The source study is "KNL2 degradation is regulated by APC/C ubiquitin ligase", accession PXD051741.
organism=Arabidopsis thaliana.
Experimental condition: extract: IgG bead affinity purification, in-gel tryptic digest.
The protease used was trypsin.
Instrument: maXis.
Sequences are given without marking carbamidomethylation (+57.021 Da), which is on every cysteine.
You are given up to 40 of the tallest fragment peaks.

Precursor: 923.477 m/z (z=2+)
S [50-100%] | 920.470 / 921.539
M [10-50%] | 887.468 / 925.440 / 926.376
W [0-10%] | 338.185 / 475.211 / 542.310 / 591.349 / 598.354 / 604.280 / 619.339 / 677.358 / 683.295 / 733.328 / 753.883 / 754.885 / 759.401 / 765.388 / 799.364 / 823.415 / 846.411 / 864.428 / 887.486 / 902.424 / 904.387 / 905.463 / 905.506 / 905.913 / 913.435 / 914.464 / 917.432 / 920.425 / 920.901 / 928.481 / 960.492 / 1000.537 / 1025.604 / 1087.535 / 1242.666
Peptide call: ISHHEEIIEAANEVVR 90%
Mods: none | Chemical formula: C79H128N24O27 | Explained intensity: 18% | Cleavages seen: 6 of 15 | Precursor neutral mass: 1844.939 Da | Residues the ladder does not order: I1-S2, H4-E5, E9-R16
Matched peaks:
| m/z | ion |
|---|---|
| 338.185 | b3 |
| 604.280 | b5 |
| 677.358 | y12-H2O^2 |
| 733.328 | b6 |
| 754.885 | y13^2 |
| 823.415 | y14^2 |
| 846.411 | b7 |
| 887.468 | y8 |
| 914.464 | prec-H2O^2 |
| 1000.537 | y9 |
| 1242.666 | y11 |